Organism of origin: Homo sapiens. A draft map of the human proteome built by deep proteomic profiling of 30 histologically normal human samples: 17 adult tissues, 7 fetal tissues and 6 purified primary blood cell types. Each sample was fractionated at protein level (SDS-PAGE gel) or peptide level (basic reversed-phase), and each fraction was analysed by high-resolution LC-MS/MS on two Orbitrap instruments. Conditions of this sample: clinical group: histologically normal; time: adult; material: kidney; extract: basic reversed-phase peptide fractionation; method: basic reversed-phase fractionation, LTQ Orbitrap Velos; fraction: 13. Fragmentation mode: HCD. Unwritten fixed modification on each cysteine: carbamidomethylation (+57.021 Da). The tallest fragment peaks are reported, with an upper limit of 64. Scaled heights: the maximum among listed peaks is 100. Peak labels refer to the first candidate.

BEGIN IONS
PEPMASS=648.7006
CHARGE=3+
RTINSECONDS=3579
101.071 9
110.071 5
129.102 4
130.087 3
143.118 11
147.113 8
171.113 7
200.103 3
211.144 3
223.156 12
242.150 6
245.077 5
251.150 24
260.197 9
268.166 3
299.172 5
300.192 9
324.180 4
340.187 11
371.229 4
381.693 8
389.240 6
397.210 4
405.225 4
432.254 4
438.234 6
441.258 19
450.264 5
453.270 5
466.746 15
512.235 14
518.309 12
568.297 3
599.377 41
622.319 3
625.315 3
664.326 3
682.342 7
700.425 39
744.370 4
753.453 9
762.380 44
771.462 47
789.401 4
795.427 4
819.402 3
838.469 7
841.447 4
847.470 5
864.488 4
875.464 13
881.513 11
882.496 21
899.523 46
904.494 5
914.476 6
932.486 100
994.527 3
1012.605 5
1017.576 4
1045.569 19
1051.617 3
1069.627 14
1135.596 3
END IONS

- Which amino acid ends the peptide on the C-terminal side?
  Lysine [K].

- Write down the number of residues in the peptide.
  Residue count: 18.

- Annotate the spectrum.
  imm(Q) (101.071), imm(H) (110.071), y1-18 (129.102), y1-17 (130.087), internal GL-28 (143.118), y1 (147.113), internal GL (171.113), internal QA (200.103), internal LP (211.144), a2 (223.156), internal IQ (242.150), internal ED (245.077), b2 (251.150), y2 (260.197), internal LPG (268.166), internal GIQ (299.172), y5^2+ (300.192), b6^2+ (324.180), internal PLE (340.187), y3-18 (371.229), b7^2+ (381.693), y3 (389.240), internal PGLE (397.210), b4 (405.225), b8^2+ (438.234), y8-18^2+ (441.258), y8^2+ (450.264), internal PLEL (453.270), b9^2+ (466.746), internal PGLED (512.235), b5 (518.309), y5 (599.377), y6 (700.425), b7-18 (744.370), y7-18 (753.453), b7 (762.380), y7 (771.462), y16-18^2+ (838.469), y16^2+ (847.470), b8 (875.464), y8-18 (881.513), y8-17 (882.496), y8 (899.523), a9 (904.494), b9-18 (914.476), b9 (932.486), y9 (1012.605), a10 (1017.576), b10 (1045.569), y10-18 (1051.617), y10 (1069.627)

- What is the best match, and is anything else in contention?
  HLPGLEDLGIQATPLELK - 0.99